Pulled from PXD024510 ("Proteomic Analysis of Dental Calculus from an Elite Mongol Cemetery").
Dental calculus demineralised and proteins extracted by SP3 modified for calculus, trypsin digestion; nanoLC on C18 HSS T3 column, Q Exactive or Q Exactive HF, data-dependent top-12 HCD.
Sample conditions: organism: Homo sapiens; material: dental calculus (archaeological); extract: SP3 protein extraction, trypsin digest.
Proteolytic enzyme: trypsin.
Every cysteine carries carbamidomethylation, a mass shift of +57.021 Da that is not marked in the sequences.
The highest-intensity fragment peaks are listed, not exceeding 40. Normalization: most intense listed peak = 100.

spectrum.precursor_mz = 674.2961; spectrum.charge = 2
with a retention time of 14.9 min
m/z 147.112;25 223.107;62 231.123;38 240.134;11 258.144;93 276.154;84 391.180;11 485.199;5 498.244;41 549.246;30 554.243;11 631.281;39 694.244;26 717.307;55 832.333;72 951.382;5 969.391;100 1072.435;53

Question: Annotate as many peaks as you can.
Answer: 147.112 y1 +K | 276.154 y2 +E | 391.180 y3 +D | 554.243 y4 +Y | 717.307 y5 +Y | 832.333 y6 +N[Deamidated] | 969.391 y7 +H | 485.199 y7^2 | 549.246 y8^2 +K | 631.281 b5 | 1072.435 b8 +YYD | 258.144 y2-18 | 951.382 y7-18 | 498.244 b4-18 | 223.107 a2

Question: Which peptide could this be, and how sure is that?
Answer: SYKHN[Deamidated]YYDEK, probability 99%

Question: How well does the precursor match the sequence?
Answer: The calculated m/z equals 674.2962; accordingly, the error equals -0.2 ppm.